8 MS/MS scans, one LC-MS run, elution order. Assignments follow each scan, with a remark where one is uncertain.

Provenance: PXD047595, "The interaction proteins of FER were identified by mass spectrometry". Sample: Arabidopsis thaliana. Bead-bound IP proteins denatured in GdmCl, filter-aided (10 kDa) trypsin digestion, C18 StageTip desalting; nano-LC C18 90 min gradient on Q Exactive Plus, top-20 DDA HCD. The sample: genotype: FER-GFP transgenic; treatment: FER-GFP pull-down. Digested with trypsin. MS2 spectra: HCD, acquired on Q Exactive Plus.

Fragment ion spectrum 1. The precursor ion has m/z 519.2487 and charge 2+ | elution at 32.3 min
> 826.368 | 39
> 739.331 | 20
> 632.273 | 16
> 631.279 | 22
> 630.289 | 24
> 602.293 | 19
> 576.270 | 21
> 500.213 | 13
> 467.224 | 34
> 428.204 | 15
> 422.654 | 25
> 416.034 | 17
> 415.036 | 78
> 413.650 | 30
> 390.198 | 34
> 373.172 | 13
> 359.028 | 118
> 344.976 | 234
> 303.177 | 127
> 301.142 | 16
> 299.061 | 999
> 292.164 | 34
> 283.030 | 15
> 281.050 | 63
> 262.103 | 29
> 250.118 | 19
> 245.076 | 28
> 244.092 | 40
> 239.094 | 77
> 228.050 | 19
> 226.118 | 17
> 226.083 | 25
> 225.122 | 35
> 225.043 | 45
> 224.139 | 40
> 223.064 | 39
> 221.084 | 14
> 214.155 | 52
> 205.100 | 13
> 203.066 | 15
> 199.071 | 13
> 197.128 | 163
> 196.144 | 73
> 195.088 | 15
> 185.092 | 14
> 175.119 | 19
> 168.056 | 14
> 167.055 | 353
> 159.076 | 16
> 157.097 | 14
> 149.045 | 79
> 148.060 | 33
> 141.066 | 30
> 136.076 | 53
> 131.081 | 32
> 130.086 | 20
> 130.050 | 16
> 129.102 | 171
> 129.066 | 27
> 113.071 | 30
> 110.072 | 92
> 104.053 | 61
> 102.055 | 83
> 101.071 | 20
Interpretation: QLENYKNE
Reliability: 0.40
Annotated peaks:
101.07 a1
102.06 imm. E
130.05 y1-H2O
136.08 imm. Y
148.06 y1
214.16 a2
224.14 b2-H2O
225.12 b2-NH3
244.09 y2-H2O
245.08 y2-NH3
262.10 y2
373.17 y3-NH3
390.20 y3
467.22 b4-H2O
630.29 b5-H2O
631.28 b5-NH3

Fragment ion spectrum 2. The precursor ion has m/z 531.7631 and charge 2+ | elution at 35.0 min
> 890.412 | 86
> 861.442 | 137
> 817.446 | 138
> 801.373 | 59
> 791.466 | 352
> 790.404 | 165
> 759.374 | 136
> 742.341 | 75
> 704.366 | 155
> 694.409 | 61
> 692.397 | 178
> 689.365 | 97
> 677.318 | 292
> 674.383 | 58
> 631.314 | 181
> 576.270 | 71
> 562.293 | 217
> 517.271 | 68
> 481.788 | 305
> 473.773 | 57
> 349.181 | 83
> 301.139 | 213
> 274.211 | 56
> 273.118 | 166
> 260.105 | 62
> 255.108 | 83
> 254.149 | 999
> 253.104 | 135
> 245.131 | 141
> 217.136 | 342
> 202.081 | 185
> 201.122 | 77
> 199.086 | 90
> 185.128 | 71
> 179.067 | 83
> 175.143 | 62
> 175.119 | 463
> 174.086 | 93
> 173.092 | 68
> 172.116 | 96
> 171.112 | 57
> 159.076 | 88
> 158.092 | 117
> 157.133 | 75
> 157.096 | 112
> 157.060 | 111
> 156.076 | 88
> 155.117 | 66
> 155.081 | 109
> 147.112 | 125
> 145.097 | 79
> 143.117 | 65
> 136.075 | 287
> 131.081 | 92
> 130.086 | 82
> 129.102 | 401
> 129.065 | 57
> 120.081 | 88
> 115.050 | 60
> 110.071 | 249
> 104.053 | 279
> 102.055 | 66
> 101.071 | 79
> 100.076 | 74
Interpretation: NSAIDNVSSR
Reliability: 0.99
Annotated peaks:
158.09 y1-NH3
174.09 a2
175.12 y1
202.08 b2
255.11 b3-H2O
273.12 b3
349.18 y3
562.29 y5
677.32 y6
790.40 y7
801.37 b8
861.44 y8

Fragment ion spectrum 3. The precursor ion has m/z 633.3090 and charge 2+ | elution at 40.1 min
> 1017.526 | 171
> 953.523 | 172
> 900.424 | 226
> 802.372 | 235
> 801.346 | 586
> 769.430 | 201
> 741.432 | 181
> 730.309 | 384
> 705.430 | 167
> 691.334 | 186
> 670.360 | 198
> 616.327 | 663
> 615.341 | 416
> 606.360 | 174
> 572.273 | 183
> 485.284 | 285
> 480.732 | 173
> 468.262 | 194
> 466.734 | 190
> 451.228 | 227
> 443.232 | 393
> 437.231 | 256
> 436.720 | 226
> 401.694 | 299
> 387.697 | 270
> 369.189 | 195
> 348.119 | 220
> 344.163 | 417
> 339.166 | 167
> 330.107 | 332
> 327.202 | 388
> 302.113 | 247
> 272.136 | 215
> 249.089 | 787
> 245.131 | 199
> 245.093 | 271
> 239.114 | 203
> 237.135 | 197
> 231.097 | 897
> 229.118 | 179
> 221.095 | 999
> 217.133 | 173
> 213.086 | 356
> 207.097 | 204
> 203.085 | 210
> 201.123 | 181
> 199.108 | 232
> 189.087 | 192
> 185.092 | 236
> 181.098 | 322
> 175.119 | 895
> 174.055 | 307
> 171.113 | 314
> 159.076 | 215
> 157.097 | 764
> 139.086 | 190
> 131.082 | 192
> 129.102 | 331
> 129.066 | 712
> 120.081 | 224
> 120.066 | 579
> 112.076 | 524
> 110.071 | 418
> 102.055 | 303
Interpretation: TGPTLDHTHVST
Reliability: 0.60
Annotated peaks:
102.06 y1-H2O
110.07 imm. H
120.07 y1
131.08 a2
159.08 b2
189.09 y2-H2O
207.10 y2
339.17 b4-H2O
443.23 y4
480.73 b9++

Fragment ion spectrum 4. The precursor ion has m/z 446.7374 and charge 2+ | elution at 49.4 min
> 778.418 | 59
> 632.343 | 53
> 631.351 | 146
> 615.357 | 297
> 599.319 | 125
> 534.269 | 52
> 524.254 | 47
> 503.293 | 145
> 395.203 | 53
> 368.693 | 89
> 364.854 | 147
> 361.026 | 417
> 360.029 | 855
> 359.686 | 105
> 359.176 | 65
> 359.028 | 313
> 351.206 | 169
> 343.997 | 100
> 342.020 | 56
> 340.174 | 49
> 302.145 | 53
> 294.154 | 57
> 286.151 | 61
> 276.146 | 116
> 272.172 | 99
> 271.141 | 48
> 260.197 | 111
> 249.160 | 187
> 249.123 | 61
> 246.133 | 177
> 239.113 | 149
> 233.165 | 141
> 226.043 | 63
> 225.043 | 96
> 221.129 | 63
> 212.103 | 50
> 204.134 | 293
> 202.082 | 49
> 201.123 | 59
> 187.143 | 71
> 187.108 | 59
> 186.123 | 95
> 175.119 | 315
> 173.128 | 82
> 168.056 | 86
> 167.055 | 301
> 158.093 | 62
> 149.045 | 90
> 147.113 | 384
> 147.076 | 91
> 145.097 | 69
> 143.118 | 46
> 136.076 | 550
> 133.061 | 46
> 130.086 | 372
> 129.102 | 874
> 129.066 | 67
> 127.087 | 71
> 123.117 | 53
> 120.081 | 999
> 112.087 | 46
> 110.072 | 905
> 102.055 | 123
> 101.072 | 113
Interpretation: GVHTFFGK
Reliability: 0.99
Annotated peaks:
110.07 imm. H
120.08 imm. F
129.10 a2
130.09 y1-NH3
147.11 y1
186.12 y2-H2O
187.11 y2-NH3
204.13 y2
221.13 internal TF-CO
239.11 internal HT
249.12 internal TF
276.15 b3-H2O
294.15 b3
351.21 y3
359.69 y6-H2O++
368.69 y6++
395.20 b4
599.32 y5

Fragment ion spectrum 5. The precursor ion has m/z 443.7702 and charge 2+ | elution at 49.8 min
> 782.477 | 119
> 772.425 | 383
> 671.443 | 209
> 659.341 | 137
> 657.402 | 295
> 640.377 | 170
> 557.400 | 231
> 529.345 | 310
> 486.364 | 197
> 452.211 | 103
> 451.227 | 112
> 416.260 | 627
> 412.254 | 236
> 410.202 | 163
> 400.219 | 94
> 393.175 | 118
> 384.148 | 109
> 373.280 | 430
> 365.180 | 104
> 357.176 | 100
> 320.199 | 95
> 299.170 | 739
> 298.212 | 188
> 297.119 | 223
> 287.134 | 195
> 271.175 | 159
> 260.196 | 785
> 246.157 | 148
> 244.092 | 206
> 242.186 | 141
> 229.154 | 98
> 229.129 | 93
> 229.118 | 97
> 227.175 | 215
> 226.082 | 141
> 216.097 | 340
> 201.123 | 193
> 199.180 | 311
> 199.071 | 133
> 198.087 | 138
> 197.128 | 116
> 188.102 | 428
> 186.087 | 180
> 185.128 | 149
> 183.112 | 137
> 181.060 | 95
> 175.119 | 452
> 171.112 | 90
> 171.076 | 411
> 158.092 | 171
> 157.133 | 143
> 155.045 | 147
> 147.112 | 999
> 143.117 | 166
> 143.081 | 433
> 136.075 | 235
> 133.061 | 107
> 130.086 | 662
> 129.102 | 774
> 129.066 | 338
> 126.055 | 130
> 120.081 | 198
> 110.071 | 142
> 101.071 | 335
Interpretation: NTNALILK
Reliability: 0.99
Annotated peaks:
129.10 y1-H2O
130.09 y1-NH3
147.11 y1
188.10 a2
198.09 b2-H2O
199.07 b2-NH3
216.10 b2
242.19 y2-H2O
260.20 y2
287.13 internal TNA
298.21 internal ALI
299.17 internal NAL
373.28 y3
384.15 b4-NH3
400.22 internal TNAL
412.25 internal NALI
486.36 y4
557.40 y5
671.44 y6

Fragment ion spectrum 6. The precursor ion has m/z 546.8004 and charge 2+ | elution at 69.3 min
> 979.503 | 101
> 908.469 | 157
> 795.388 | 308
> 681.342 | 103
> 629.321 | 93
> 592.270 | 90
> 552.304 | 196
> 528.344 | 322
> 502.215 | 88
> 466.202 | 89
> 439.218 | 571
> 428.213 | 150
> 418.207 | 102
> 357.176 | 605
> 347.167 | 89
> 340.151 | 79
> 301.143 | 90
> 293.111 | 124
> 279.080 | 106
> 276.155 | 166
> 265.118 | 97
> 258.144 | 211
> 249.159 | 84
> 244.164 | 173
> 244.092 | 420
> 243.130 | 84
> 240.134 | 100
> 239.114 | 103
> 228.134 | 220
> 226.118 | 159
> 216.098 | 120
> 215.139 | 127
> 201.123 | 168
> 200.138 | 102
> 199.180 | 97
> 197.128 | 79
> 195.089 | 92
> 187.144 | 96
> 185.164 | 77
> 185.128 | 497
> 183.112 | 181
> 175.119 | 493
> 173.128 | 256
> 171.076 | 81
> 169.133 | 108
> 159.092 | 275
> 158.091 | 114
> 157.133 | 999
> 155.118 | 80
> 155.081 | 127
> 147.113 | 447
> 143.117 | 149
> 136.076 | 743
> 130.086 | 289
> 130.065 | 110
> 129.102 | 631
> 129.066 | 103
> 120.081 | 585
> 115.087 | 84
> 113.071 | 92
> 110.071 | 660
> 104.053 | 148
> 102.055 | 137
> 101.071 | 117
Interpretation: LAINEIYEK
Reliability: 0.99
Annotated peaks:
102.06 imm. E
129.10 y1-H2O
130.09 y1-NH3
136.08 imm. Y
147.11 y1
157.13 a2
185.13 b2
258.14 y2-H2O
276.16 y2
357.18 internal INE
428.21 internal AINE
439.22 y3
552.30 y4
681.34 y5
795.39 y6
908.47 y7
979.50 y8

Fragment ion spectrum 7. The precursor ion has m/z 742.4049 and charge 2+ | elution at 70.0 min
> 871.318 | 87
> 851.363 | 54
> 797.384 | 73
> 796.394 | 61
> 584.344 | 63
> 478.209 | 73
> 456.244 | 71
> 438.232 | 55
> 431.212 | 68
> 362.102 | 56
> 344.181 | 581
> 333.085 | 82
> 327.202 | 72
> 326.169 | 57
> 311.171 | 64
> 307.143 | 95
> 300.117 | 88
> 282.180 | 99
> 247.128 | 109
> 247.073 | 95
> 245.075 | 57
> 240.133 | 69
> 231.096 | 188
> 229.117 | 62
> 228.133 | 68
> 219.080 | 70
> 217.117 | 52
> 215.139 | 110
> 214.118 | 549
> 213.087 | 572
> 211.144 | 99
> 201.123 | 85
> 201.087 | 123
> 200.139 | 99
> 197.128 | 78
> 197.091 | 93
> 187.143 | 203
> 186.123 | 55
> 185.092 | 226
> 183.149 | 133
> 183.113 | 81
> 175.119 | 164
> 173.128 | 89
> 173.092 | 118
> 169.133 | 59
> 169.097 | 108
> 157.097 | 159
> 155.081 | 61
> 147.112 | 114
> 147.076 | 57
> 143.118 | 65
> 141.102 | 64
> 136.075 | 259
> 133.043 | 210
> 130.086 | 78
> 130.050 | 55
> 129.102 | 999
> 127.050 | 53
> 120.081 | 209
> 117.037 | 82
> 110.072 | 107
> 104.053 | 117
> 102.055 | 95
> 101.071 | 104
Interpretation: VNITEKPIASSPDL
Reliability: 0.65
Annotated peaks:
102.06 imm. E
186.12 a2
197.09 b2-NH3
214.12 b2
229.12 y2-H2O
247.13 y2
326.17 y3-H2O
327.20 b3
344.18 y3
431.21 y4

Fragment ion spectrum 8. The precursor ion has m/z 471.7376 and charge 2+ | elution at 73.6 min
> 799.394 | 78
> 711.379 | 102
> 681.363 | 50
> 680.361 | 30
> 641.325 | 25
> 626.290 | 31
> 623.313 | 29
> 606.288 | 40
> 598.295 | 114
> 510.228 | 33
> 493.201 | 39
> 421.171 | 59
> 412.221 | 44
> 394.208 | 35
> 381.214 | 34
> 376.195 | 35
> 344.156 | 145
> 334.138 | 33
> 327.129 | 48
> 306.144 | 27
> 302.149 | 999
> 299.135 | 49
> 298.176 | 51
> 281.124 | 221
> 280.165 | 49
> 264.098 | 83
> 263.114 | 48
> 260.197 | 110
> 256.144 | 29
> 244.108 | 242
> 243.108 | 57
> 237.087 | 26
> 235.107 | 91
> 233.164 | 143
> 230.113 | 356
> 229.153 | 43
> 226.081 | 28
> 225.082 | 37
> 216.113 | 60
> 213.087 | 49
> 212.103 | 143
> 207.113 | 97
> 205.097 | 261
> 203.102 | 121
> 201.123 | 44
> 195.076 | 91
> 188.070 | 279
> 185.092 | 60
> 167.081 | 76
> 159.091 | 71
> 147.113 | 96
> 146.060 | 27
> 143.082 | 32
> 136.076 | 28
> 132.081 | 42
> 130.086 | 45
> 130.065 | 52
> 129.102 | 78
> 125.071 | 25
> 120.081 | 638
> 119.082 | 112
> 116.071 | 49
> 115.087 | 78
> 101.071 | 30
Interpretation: TQNPSLPW
Reliability: 0.95
Annotated peaks:
101.07 imm. Q
159.09 imm. W
205.10 y1
212.10 b2-H2O
213.09 b2-NH3
230.11 b2
280.17 internal PSL-H2O
281.12 internal NPS-H2O
298.18 internal PSL
299.14 internal NPS
302.15 y2
327.13 b3-NH3
344.16 b3
412.22 internal NPSL
510.23 b5-H2O
623.31 b6-H2O
641.33 b6